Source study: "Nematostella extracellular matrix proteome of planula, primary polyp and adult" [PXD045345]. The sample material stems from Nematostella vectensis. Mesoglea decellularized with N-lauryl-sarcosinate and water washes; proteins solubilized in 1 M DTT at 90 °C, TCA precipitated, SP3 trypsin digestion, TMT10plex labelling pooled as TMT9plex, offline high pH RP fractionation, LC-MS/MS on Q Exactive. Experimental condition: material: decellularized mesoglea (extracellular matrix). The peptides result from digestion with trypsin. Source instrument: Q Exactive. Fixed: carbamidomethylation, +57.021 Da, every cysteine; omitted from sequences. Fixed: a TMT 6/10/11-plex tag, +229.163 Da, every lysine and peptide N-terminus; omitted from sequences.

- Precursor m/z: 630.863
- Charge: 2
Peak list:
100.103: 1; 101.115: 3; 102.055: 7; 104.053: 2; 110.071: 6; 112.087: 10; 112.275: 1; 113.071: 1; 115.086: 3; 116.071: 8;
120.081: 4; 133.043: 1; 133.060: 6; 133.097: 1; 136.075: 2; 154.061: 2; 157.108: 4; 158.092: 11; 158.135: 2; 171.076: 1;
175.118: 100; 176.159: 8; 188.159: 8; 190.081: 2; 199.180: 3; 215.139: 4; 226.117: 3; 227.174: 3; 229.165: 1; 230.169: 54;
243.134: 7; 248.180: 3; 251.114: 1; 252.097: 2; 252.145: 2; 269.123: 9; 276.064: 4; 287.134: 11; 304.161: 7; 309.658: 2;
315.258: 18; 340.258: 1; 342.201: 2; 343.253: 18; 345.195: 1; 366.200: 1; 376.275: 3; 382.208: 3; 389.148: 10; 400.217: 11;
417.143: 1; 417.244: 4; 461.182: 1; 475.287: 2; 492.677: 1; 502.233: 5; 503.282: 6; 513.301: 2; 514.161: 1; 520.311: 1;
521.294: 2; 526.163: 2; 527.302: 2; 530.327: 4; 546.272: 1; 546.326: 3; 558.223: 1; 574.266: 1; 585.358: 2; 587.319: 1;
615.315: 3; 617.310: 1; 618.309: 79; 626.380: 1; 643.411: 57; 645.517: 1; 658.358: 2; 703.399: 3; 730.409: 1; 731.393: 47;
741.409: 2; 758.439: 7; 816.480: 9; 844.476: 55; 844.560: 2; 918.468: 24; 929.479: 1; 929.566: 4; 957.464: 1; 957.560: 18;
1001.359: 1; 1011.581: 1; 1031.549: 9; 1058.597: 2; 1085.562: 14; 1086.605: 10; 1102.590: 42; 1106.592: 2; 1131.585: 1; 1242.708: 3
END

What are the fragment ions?
- y1 +R, 175.118
- y2 +E, 304.161
- y3 +L, 417.244
- y4 +L, 530.327
- y5 +L, 643.411
- y6 +D, 758.439
- y7 +C, 918.468
- b1 +I, 343.253
- b2 +C, 503.282
- b3 +D, 618.309
- b4 +L, 731.393
- b5 +L, 844.476
- b6 +L, 957.560
- b7 +E, 1086.605
- y1-18, 157.108
- y1-17, 158.092
- y2-17, 287.134
- y3-17, 400.217
- y4-17, 513.301
- y5-17, 626.380
- y6-17, 741.409
- a1, 315.258
- a2, 475.287
- a4, 703.399
- a5, 816.480
- a6, 929.566
- internal LL-28, 199.180
- internal LE-28, 215.139
- internal LL, 227.174
- internal LE, 243.134
- internal CD, 276.064
- internal LLL, 340.258
- internal DLL, 342.201
- internal CDL, 389.148
- internal CDLL, 502.233
- imm E, 102.055
- imm R-17, 112.087
- imm C(cam), 133.043
- cleaved tag, 230.169

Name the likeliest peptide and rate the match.
ICDLLLER (99%)

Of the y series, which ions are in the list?
y1, y2, y3, y4, y5, y6 and y7.

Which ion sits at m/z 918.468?
The identity of the m/z 918.468 peak is y7: the last 7 residues (CDLLLER), charge 1+.

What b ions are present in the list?
b1, b2, b3, b4, b5, b6 and b7.

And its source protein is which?
Uncharacterized protein (NEMVEDRAFT_v1g246312, A7SN52), residues 155 to 162.